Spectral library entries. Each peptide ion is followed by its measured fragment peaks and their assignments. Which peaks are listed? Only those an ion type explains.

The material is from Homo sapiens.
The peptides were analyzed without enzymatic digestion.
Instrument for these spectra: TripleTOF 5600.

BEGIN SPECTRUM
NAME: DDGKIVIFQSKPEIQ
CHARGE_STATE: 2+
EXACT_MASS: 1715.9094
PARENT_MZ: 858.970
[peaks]
340.188	42 (int PEI)
398.172	62 (b4-H2O)
416.182	80 (b4)
486.254	56 (y4)
511.254	100 (b5-H2O)
529.269	87 (b5)
597.323	30 (y5-NH3)
614.361	33 (y5)
628.327	33 (b6)
701.403	40 (y6)
741.420	53 (b7)
812.427	40 (y7-NH3)
976.514	29 (y8)
1089.596	36 (y9)
1188.658	37 (y10)
1301.788	39 (y11)
1601.902	35 (y14)
END SPECTRUM
Confidence in the match: 99%

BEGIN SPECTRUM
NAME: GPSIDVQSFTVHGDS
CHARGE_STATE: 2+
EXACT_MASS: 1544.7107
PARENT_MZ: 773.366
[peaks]
224.105	25 (b3-H2O)
397.160	24 (y4-H2O)
413.205	23 (int PSID)
415.151	33 (y4)
452.213	24 (b5-H2O)
514.240	21 (y5)
615.270	41 (y6)
626.315	21 (b12-NH3 2+)
744.337	21 (y7-H2O)
762.347	34 (y7)
849.371	43 (y8)
959.413	20 (y9-H2O)
977.427	40 (y9)
1076.521	37 (y10)
1131.527	100 (b11)
1191.522	76 (y11)
1304.653	30 (y12)
1391.617	27 (y13)
END SPECTRUM
Confidence in the match: 99%